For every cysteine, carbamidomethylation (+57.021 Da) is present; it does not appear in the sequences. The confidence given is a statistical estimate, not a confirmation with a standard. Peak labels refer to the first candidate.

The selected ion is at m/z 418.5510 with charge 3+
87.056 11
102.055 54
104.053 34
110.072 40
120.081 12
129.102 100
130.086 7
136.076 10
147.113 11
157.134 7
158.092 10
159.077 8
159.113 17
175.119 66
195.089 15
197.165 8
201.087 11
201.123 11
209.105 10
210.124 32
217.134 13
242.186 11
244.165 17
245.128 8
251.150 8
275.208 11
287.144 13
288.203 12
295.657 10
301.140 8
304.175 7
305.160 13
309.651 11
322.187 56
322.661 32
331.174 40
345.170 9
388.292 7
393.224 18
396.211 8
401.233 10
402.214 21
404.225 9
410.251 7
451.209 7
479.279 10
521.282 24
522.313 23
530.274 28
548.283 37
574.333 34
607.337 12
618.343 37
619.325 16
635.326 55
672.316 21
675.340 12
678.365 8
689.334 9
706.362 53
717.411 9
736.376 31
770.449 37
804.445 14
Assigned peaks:
87.056 → N immonium
102.055 → E immonium
110.072 → H immonium
120.081 → F immonium
157.134 → a2
158.092 → y1-NH3
175.119 → y1
201.087 → int. AE
209.105 → int. HA
210.124 → y3^2+
217.134 → int. PF-CO
245.128 → int. PF
251.150 → int. LH
304.175 → b3-H2O
305.160 → y2-NH3
309.651 → b6-NH3^2+
322.187 → b3
345.170 → b7-NH3^2+
393.224 → b4
402.214 → y3-NH3
521.282 → b5
530.274 → y4-H2O
548.283 → y4
619.325 → y5
635.326 → b6
678.365 → a7
689.334 → b7-NH3
706.362 → b7
Ranking:
* ALHAQNAEPFR, probability 0.99
Elemental formula: C55H84N18O16
Precursor error: -0.1 ppm
Explained intensity: 49%
Cleavages seen: 7 of 10
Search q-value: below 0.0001
Taxon: Sordaria macrospora
Neutral mass: 1252.631 Da
Order not shown by the fragments: A1-H3, P9-F10
Probably mixed in: AKHGGVDAMSVDDLKK, charge 4, m/z 418.47; its peaks: y1 147.113, y2 275.208, y3 388.292, y5 618.343, y6 717.411, b8 736.376, y7 804.445

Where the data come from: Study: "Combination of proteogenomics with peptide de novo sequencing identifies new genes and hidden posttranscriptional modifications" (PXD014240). The sample is from Sordaria macrospora. Experimental condition: strain: R19027 (wild type); genotype: wild type; genome: PRJNA391581; material: mycelium; time: 7 days; medium: BMM liquid medium; method: trypsin digestion, pH 8. Peptides were produced with trypsin as the protease.